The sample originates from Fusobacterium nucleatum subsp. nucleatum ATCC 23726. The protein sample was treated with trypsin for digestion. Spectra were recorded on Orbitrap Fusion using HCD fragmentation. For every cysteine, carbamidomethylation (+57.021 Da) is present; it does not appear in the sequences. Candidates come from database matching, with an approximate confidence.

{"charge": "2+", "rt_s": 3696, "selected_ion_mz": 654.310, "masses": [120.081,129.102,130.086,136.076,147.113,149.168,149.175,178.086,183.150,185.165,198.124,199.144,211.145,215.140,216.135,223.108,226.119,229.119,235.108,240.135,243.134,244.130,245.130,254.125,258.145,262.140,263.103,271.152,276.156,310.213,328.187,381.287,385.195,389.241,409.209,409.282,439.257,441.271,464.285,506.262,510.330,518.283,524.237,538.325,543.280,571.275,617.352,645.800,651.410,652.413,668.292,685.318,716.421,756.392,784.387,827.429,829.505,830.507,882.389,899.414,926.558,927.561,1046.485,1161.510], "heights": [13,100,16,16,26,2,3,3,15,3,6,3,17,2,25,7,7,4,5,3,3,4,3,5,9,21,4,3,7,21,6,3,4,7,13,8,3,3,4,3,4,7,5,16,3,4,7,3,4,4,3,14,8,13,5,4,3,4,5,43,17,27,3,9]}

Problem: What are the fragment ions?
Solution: 147.11 [y1]; 262.14 [y2]; 409.21 [y3]; 524.24 [y4]; 271.15 [b2]; 385.20 [b3]; 571.28 [b4]; 685.32 [b5]; 784.39 [b6]; 899.41 [b7]; 1046.49 [b8]; 1161.51 [b9]; 129.10 [y1-H2O]; 130.09 [y1-NH3]; 244.13 [y2-H2O]; 254.13 [b2-NH3]; 668.29 [b5-NH3]; 882.39 [b7-NH3]; 543.28 [a4]; 756.39 [a6]; 645.80 [parent-NH3(2+)]; 120.08 [Imm-F]

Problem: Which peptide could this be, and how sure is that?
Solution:
1. NRNWNVDFDK (99%)
Probably mixed in: YSKPIVVEIEK, charge 2, m/z 652.88; its peaks: 276.16 [y2]; 389.24 [y3]; 518.28 [y4]; 617.35 [y5]; 716.42 [y6]; 829.51 [y7]; 926.56 [y8]